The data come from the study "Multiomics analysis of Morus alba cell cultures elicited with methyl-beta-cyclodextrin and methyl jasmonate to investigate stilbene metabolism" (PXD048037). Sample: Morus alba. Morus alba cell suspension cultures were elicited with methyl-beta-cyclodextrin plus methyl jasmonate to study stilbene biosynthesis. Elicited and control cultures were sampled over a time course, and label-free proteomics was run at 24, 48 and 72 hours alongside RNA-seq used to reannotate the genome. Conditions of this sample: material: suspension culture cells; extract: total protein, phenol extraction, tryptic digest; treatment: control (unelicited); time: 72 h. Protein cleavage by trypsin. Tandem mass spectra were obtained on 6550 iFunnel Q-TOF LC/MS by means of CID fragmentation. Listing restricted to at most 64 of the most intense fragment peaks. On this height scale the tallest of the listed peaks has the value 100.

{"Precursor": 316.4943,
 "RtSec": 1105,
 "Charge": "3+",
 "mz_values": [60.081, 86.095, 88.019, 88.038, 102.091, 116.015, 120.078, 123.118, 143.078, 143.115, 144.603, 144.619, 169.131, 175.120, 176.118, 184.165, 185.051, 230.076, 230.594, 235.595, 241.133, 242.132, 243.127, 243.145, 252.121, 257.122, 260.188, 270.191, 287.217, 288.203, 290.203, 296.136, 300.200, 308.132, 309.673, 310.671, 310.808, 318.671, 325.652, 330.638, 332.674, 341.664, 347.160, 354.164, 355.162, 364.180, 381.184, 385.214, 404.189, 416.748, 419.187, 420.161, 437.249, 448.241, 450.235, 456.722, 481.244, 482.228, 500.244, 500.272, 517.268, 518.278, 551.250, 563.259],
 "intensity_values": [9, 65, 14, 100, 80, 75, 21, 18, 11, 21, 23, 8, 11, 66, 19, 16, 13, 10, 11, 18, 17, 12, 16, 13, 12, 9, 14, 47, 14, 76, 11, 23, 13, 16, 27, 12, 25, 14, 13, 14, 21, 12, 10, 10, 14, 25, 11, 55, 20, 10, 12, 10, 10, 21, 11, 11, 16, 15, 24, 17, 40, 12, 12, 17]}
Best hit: RLDDC[Carbamidomethyl]LR (high)
Chemical formula: C37H66N14O13S
Precursor mass error: -4.6 ppm
Bonds covered: 5 of 6
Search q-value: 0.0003
Measured neutral mass: 946.461 Da
Stretches of unproven order: R1-L2
Fragment assignments: {"86.095": "imm(L/I)", "88.038": "imm(D)", "144.603": "y2²⁺", "175.120": "y1", "270.191": "b2", "288.203": "y2", "330.638": "b5²⁺", "385.214": "b3", "448.241": "y3", "482.228": "b4-H2O", "500.244": "b4", "563.259": "y4"}